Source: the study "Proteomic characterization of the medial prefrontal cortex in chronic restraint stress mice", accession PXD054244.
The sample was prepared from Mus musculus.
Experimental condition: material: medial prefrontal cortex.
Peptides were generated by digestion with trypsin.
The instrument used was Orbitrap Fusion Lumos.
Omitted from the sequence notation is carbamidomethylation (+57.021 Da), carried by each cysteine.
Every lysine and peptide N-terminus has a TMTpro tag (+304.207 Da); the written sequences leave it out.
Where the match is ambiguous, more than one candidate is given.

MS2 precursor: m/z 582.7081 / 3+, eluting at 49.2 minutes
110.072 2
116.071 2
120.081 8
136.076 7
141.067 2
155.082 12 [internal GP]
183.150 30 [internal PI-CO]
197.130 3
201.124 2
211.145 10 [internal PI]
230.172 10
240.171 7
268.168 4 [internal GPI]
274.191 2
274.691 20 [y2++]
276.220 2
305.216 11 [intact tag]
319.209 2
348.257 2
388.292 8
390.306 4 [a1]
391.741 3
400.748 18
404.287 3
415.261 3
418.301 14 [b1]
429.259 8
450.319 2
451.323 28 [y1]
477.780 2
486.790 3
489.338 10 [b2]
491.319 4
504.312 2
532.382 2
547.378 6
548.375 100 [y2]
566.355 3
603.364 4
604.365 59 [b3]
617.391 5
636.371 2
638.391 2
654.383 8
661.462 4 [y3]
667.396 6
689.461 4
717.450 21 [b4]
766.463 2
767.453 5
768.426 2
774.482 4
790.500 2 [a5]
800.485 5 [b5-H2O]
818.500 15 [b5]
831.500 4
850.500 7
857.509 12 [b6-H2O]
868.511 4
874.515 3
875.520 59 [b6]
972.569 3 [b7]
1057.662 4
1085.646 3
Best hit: LADLTGPIIPK - confident
Modifications: only the fixed ones
Theoretical neutral mass: 1745.0948 Da
Cleavages seen: 10 of 10
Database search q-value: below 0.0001
Protein: Tropomodulin-1 (Tmod1, P49813)
Organism: Mus musculus
Precursor neutral mass: 1745.102 Da
Order taken from the database: none